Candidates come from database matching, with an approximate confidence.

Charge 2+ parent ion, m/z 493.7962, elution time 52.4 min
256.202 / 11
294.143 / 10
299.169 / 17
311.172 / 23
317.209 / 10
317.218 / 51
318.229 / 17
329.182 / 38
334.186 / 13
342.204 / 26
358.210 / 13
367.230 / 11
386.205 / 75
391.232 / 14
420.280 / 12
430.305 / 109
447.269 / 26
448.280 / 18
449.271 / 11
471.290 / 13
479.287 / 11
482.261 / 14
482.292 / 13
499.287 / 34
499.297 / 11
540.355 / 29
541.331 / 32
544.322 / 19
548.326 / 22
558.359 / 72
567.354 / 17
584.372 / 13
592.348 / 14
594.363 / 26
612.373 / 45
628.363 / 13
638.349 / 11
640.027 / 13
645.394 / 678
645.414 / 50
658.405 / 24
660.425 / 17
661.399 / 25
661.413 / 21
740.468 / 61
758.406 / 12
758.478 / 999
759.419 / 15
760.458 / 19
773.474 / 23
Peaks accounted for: no assignments
Peptide call: none found

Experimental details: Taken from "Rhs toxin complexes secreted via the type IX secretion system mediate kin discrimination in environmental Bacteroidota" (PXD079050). The specimen is from Chryseobacterium nematophagum. Experimental condition: material: culture supernatant (secreted proteins); time: overnight culture; extract: TCA precipitation. Digestion was done with trypsin. Mass spectrometer: timsTOF HT.